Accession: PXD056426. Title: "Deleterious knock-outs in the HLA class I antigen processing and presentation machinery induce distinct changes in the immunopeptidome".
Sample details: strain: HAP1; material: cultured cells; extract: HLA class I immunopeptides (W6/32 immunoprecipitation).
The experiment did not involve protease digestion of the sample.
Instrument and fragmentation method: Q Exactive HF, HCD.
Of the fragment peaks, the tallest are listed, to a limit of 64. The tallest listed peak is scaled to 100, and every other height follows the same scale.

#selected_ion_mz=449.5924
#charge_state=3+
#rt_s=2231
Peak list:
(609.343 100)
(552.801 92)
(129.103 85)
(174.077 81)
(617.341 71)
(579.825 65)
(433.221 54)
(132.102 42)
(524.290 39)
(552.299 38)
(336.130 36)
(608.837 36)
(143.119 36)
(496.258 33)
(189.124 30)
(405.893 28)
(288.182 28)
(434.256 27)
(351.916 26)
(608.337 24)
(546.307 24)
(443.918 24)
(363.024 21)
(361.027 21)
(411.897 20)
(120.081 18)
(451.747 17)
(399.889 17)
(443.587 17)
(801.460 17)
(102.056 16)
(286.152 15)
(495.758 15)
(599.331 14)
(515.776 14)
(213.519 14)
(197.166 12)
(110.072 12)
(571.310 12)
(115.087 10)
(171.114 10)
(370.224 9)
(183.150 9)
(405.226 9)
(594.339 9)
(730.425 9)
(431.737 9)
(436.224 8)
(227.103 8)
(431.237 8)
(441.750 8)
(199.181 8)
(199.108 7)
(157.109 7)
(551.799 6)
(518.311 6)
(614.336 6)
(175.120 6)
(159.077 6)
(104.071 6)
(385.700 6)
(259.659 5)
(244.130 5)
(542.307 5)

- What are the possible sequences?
  REFIAERQKGL
Conf.: very strong

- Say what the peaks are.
  102.06 = imm(E), 120.08 = imm(F), 132.10 = y1, 171.11 = y2-H2O, 189.12 = y2, 286.15 = b2, 405.23 = a3, 433.22 = b3, 443.59 = prec-H2O+++, 443.92 = prec-NH3+++, 451.75 = b7++, 515.78 = b8++, 518.31 = a4, 542.31 = internal ERQK, 546.31 = b4, 571.31 = b9-NH3++, 579.83 = b9++, 599.33 = b5-H2O, 608.34 = b10++, 608.84 = b10++ M+1, 617.34 = b5, 730.43 = y6, 801.46 = y7

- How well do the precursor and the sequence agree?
  The error is +6.5 ppm relative to the theoretical m/z of 449.5895.

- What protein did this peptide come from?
  PX domain-containing protein kinase-like protein (PXK, Q7Z7A4), residues 86 to 96.

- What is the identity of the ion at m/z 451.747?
  Assignment for m/z 451.747: b7++, i.e. the first 7 residues (REFIAER), charge 2+.

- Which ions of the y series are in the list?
  y1, y2, y6 and y7.